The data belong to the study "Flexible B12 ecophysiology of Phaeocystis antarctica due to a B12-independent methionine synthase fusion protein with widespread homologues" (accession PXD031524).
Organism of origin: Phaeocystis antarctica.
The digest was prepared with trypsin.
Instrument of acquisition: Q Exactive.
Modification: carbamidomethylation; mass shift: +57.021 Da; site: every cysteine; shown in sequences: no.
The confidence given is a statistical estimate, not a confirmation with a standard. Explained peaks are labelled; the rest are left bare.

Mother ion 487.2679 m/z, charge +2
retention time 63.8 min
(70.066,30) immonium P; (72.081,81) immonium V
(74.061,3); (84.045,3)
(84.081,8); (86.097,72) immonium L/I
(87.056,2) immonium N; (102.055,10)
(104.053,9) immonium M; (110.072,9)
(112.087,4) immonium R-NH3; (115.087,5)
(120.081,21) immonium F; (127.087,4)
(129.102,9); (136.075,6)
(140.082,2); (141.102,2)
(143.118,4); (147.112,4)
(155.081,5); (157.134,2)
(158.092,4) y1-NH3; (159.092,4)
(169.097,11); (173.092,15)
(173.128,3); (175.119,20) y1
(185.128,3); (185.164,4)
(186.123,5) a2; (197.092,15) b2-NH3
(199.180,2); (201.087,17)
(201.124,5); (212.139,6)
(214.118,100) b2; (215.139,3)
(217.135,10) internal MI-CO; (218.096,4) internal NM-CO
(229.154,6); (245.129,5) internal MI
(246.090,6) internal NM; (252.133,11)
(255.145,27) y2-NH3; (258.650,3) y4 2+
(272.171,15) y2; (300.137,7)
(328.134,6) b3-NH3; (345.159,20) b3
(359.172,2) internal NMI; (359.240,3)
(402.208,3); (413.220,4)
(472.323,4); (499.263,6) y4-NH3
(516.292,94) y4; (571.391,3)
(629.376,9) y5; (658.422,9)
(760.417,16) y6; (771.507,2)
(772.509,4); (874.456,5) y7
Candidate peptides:
  VNMIPFPR: 0.99
Share of listed intensity explained: 74%; Protein's organism: Phaeocystis antarctica; Order taken from the database: P5-F6